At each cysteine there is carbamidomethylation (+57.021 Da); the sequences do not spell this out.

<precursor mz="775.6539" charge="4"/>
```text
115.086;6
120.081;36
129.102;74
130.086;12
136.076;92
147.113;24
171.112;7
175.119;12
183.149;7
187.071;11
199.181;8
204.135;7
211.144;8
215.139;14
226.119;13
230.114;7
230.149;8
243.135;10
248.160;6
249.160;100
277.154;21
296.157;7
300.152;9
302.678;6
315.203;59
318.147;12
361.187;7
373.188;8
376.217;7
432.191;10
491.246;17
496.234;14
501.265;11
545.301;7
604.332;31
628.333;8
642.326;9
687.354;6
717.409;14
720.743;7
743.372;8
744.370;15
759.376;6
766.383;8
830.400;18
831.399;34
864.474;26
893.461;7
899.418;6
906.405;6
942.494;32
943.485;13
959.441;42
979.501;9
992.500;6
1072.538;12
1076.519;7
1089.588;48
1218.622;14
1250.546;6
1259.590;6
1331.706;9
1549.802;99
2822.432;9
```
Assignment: YIEEANKIDAYTQTKLEPQFLLDQTK (0.99)
Mods: none
Chemical formula: C140H219N33O46
Calculated monoisotopic mass: 3098.5812 Da
Precursor error: +1.7 ppm
Share of listed intensity explained: 57%
Backbone bonds with an ion: 13 of 25
Taxon: Brachypodium distachyon
Stretches of unproven order: E3-D9, A10-K15, P18-Q19
Peak labels: F immonium 120.081, y(1)-18 129.102, y(1)-17 130.086, Y immonium 136.076, y(1) 147.113, internal DA 187.071, internal PQ 226.119, internal TQ 230.114, y(2)-18 230.149, y(2) 248.160, a(2) 249.160, b(2) 277.154, internal IDA 300.152, internal PQF 373.188, y(3) 376.217, y(4) 491.246, y(9)(2+) 545.301, y(5) 604.332, y(6) 717.409, b(7)-18 830.400, b(7)-17 831.399, y(7) 864.474, b(8)-18 943.485, y(25)(3+) 979.501, b(9) 1076.519, y(9) 1089.588, y(10) 1218.622, y(11) 1331.706

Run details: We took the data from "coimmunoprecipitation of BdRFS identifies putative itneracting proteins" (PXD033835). organism=Brachypodium distachyon. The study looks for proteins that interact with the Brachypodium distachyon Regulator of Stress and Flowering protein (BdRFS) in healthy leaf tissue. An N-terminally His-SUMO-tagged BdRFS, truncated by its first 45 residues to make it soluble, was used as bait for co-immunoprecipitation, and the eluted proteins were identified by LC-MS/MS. Recorded for this sample: material: leaf; health: healthy; extract: co-immunoprecipitation eluate, in-gel trypsin digest. Digest: trypsin. Instrument used: Q Exactive HF. The peak lists were processed by MaxQuant, which moves fragments of known charge to their 1+ m/z.